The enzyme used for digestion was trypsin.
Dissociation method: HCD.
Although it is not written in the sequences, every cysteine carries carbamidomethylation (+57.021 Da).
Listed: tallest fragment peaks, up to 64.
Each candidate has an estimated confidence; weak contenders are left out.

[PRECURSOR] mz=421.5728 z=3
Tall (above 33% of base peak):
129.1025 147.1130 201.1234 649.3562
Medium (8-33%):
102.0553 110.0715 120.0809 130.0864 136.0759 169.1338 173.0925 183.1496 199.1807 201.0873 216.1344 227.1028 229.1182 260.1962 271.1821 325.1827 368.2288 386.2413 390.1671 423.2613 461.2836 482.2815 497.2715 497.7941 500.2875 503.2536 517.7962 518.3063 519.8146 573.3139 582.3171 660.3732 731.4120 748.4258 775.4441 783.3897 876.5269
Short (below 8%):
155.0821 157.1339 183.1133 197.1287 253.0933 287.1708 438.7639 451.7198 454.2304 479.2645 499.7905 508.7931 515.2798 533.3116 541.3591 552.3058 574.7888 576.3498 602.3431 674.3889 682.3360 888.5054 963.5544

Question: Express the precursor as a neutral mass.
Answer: 1261.697 Da, calculated as (m/z − 1.00728) × 3.

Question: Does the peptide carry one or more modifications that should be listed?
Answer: No reportable modification.

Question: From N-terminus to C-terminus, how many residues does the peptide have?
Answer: 11 residues.

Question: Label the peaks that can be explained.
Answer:
102.0553	E immonium
129.1025	y1-H2O
130.0864	y1-NH3
136.0759	Y immonium
147.1130	y1
169.1338	internal VP-CO
173.0925	internal EA-CO
197.1287	internal VP
201.0873	internal EA
201.1234	a2
216.1344	internal SK
227.1028	internal PE
229.1182	b2
260.1962	y2
287.1708	internal ASK
325.1827	y5^2
386.2413	internal ASKV
390.1671	internal PEY
423.2613	y3
438.7639	y7^2
482.2815	y8^2
497.2715	b5-H2O
503.2536	internal PEYI
508.7931	y9-H2O^2
515.2798	b5
517.7962	y9^2
552.3058	y4
573.3139	y10-H2O^2
582.3171	y10^2
649.3562	y5
748.4258	y6
876.5269	y7
963.5544	y8

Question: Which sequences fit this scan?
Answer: VEASKVPEYIK
Probability: 99%

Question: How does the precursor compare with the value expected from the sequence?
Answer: The calculated m/z is 421.5712, so the error is +3.8 ppm.

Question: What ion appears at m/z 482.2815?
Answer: The peak at m/z 482.2815 belongs to y8^2, i.e. the last 8 residues (SKVPEYIK), charge 2+.